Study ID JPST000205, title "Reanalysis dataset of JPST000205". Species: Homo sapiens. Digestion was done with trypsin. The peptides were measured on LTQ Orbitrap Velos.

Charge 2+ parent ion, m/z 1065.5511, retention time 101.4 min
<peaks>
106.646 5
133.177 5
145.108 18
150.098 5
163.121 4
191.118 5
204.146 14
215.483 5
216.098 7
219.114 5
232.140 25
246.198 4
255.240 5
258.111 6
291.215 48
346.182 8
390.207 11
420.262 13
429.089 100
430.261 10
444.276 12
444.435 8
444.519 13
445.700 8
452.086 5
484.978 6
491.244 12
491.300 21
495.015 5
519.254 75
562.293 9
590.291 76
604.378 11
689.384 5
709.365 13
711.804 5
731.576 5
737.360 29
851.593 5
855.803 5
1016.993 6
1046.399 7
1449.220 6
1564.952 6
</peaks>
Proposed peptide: [iTRAQ4plex]-STGEAFVQFASQEIAEK[iTRAQ4plex]
Assignment confidence: very strong
PTMs: an iTRAQ 4-plex tag on the N-terminus and an iTRAQ 4-plex tag on K17; Elemental formula: C89[13C]6H148N22[15N]2O31
Fragment matches: 291.215 -> y1 +K[iTRAQ4plex], 420.262 -> y2 +E, 491.300 -> y3 +A, 604.378 -> y4 +I, 232.140 -> b1 +[iTRAQ4plex]-S, 390.207 -> b3 +TG, 519.254 -> b4 +E, 590.291 -> b5 +A, 737.360 -> b6 +F, 204.146 -> a1, 562.293 -> a5, 709.365 -> a6, 191.118 -> int AF-CO, 216.098 -> int SQ, 219.114 -> int AF, 258.111 -> int QE